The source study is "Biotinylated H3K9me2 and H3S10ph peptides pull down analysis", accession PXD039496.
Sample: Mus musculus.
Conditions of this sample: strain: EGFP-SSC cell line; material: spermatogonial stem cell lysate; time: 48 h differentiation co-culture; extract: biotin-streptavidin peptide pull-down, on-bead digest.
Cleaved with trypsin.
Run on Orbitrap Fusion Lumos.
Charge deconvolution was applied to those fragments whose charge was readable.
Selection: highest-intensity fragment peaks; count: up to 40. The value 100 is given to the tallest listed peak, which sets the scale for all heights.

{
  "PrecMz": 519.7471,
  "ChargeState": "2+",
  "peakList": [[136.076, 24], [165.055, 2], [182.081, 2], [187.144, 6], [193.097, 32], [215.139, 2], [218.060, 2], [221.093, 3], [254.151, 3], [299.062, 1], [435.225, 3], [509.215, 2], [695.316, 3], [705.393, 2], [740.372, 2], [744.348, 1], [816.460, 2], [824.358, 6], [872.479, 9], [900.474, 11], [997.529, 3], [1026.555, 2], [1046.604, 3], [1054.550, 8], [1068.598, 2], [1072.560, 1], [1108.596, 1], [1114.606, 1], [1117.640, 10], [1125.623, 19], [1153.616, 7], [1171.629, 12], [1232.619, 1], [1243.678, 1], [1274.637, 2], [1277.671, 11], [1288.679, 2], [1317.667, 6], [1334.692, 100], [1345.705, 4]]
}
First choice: TLESVSSC[+57.0215]R
Estimated probability: 90%
Elemental formula: C40H71N13O17S
Precursor error: -1.5 ppm
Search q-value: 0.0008
From protein: Bromodomain adjacent to zinc finger domain protein 2A (Baz2a, Q91YE5)
What each peak is:
187.144 a2
215.139 b2
509.215 y4
695.316 y6
824.358 y7